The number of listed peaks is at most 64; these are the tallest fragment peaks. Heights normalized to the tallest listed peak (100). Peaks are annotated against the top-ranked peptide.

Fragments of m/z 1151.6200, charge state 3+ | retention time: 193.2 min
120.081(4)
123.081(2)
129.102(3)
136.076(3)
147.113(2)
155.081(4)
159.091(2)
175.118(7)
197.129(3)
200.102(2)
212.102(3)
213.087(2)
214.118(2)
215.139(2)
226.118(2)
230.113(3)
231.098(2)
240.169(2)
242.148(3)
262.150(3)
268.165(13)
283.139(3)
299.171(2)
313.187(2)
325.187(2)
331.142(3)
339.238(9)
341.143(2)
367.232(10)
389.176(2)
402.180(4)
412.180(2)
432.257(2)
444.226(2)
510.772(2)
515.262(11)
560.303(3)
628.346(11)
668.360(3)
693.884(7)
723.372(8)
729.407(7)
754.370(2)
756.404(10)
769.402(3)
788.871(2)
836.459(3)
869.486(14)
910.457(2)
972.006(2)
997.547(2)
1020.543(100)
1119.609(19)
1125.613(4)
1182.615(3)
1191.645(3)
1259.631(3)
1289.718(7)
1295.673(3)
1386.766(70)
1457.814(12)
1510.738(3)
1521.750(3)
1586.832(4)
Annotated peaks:
- y1 +R, 175.118
- y2 +S, 262.150
- y4 +GI, 432.257
- y7 +GSF, 723.372
- y8 +L, 836.459
- y10 +PS, 1020.543
- y10^2, 510.772
- y11 +V, 1119.609
- y11^2, 560.303
- y13 +GL, 1289.718
- y14 +P, 1386.766
- y14^2, 693.884
- y15 +A, 1457.814
- y15^2, 729.407
- y16 +E, 1586.832
- b3 +AMQ, 331.142
- b4 +A, 402.180
- b5 +L, 515.262
- b6 +L, 628.346
- b7 +Q, 756.404
- b8 +I, 869.486
- b9 +Q, 997.547
- b10 +Q, 1125.613
- b11 +G, 1182.615
- internal PG, 155.081
- internal VP, 197.129
- internal QA, 200.102
- internal QT-H2O, 212.102
- internal TE-H2O, 213.087
- internal TL, 215.139
- internal APG, 226.118
- internal QT, 230.113
- internal TE, 231.098
- internal LQ, 242.148
- internal PGL, 268.165
- internal QGL, 299.171
- internal QAL, 313.187
- internal PGLV, 367.232
- internal MQAL, 444.226
- F immonium, 120.081
Top hit: AMQALLQIQQGLQTLQTEAPGLVPSLGSFGISR
Confidence: 99%
Also possible: none in contention
Formula: C152H254N42O47S | Theoretical neutral mass: 3451.8497 Da | Precursor mass error: -3.3 ppm | Share of listed intensity explained: 85% | Measured neutral mass: 3451.838 Da

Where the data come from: Sample source (organism): Homo sapiens. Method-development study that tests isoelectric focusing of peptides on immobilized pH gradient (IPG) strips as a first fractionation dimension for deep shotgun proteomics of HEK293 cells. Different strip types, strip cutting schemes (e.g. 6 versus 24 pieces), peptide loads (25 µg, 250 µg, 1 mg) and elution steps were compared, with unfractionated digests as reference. Experimental condition: run type: fraction series; strain: HEK293; material: cells; dose: 1 mg peptide; fraction: 04. Digestion of the proteins employed trypsin. Note that fragmentation was by HCD.